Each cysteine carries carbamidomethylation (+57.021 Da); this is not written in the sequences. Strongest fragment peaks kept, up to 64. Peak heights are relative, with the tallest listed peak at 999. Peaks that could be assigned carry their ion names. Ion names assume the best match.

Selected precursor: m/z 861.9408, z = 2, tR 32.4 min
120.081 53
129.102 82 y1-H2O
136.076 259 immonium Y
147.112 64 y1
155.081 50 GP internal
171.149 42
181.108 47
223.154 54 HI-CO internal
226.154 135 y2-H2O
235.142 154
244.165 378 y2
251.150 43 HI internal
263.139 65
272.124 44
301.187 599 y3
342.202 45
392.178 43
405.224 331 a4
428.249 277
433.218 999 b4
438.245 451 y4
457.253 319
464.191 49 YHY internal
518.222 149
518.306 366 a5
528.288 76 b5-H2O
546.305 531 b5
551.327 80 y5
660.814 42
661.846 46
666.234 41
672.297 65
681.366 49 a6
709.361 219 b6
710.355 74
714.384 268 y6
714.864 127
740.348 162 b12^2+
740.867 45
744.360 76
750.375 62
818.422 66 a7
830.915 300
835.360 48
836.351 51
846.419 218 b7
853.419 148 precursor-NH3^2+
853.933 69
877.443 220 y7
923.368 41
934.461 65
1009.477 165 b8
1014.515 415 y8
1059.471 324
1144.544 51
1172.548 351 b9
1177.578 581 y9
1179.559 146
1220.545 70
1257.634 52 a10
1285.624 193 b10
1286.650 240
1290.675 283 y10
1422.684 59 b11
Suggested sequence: (-17.03)-QLAHIYHYYIHGPK [0.99]
Mods: cyclisation to pyroglutamate on the N-terminus; Formula: C84H115N21O19; Theoretical neutral mass: 1721.8678 Da; Cleavages seen: 10 of 13; From protein: Structural maintenance of chromosomes flexible hinge domain-containing protein 1 (SMCHD1, A6NHR9); Protein positions: 345-358; Observed mass: 1721.867 Da; Stretches of unproven order: Q1-H4

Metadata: Sampled organism(s): Homo sapiens. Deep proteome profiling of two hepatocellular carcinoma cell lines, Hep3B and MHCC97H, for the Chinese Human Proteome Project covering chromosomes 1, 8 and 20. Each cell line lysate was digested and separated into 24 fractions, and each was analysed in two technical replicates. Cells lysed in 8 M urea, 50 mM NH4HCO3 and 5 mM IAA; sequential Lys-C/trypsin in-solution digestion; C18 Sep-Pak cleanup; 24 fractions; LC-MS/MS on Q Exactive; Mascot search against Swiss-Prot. Sample details: run type: fraction series; strain: MHCC97H; material: cells; health: hepatocellular carcinoma; method: Q Exactive, data-dependent LC-MS/MS; fraction: fraction 17. Fragmentation type: HCD.